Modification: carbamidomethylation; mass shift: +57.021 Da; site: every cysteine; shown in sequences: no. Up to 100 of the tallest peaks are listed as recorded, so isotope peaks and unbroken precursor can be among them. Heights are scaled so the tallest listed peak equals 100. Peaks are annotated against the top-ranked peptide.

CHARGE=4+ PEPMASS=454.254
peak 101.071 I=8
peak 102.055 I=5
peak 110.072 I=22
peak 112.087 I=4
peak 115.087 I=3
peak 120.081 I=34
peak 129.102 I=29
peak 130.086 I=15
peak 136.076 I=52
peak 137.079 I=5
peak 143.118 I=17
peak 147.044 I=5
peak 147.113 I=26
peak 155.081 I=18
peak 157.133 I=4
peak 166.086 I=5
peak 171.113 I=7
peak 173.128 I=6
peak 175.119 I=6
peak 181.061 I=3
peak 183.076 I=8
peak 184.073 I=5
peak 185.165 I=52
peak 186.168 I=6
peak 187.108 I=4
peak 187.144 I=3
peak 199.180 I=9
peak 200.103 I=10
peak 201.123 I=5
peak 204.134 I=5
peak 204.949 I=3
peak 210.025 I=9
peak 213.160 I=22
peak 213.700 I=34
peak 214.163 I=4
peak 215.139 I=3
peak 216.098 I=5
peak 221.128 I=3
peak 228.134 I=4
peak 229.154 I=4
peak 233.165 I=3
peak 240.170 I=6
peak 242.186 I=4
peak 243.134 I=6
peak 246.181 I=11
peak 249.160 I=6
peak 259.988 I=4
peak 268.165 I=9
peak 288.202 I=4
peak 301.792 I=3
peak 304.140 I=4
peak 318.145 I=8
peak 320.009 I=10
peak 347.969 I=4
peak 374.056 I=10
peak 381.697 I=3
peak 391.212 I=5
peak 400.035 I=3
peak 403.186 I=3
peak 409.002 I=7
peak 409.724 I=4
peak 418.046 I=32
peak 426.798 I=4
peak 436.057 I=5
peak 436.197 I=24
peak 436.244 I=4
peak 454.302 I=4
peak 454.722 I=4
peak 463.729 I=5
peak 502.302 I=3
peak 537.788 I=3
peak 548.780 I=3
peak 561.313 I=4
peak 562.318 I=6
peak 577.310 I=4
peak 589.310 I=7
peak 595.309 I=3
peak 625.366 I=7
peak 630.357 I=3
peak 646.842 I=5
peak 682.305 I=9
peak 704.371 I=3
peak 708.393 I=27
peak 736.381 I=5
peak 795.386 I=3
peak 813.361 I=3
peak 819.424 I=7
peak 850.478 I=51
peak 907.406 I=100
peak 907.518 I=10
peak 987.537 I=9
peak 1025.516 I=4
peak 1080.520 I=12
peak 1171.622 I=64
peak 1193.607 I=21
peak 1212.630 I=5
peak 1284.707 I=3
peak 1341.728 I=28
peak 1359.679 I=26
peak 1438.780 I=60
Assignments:
147.113,y1 +K
246.181,y2 +V
625.366,y5 +HEL
850.478,y7 +PQ
987.537,y8 +H
537.788,y9(2+) +S
1171.622,y10 +P
391.212,y10(3+)
1284.707,y11 +L
1341.728,y12 +G
1438.780,y13 +P
213.160,b2 +VI
129.102,y1-H2O
130.086,y1-NH3
229.154,y2-NH3
577.310,y10-H2O(2+)
185.165,a2
268.165,int PGL
318.145,int YPG
589.310,int PGLPSH
704.371,int PQHELV
101.071,immonium Q
102.055,immonium E
110.072,immonium H
136.076,immonium Y
137.079,immonium Y isotope
186.168,a2 isotope
214.163,b2 isotope
Candidate: VIYPGLPSHPQHELVK 0.99
Calculated monoisotopic mass: 1812.9887 Da
Share of listed intensity explained: 45%
Cleavages seen: 11 of 15
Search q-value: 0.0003
From protein: Cystathionine gamma-lyase (CTH, P32929)
Protein's organism: Homo sapiens
Precursor neutral mass: 1812.987 Da

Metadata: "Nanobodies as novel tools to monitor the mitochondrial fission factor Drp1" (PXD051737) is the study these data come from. The sample originates from Homo sapiens. Sample details: strain: HEK293; material: cell lysate pull-down (bound fraction); extract: nanotrap immunoprecipitation. The digesting enzyme was trypsin. The data come from Q Exactive HF. The software merged each recognised isotope cluster into one peak at charge 1.